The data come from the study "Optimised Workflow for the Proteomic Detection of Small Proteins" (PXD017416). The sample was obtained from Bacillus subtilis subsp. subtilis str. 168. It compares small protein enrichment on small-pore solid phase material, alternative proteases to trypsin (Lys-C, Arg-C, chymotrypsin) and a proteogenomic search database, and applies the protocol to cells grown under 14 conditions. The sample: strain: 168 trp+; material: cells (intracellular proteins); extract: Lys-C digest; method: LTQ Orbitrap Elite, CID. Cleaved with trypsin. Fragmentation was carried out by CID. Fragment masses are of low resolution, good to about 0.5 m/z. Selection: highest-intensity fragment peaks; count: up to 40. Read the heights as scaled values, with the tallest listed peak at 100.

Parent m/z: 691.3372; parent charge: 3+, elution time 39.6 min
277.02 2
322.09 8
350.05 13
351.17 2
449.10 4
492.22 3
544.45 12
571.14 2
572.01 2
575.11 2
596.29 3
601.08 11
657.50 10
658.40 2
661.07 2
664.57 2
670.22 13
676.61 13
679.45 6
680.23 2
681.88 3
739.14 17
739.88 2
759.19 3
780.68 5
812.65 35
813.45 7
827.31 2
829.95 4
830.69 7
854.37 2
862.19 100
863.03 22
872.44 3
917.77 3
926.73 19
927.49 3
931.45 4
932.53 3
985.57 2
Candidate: [Carbamidomethyl]-YEVM[Oxidation]YIIRPNIDEESK - fair; or YE[Carbamidomethyl]VM[Oxidation]YIIRPNIDEESK - speculative
Positional isomers that this scan does not fully resolve.
Organism: Bacillus subtilis
Assigned peaks (best match):
322.09 a2
350.05 b2
351.17 b2+i
449.10 b3
492.22 y4
544.45 y9^2
596.29 b4
601.08 y10^2
657.50 y11^2
676.61 b10^2
739.14 y12^2
759.19 b5
812.65 y13^2
854.37 b6-H2O
862.19 y14^2
872.44 b6
926.73 y15^2
931.45 y8
932.53 y8+i